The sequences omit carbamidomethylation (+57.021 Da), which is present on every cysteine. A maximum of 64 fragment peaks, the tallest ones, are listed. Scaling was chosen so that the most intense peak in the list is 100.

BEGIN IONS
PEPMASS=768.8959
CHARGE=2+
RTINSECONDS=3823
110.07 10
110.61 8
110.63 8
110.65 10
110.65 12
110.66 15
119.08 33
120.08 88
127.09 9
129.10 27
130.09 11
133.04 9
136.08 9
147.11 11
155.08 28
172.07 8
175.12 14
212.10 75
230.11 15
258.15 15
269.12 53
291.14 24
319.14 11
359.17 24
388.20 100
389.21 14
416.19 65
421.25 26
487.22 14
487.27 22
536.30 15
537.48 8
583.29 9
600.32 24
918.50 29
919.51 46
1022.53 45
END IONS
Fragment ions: none
Peptide call: no peptide assigned
Measured neutral mass: 1535.777 Da

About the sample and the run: Taxonomy: Homo sapiens. Sample conditions: material: skin, inner arm (sun-protected); extract: cellular fraction (NaCl/CHAPS). Proteins were proteolysed with trypsin. The peptides were measured on LTQ Orbitrap Velos.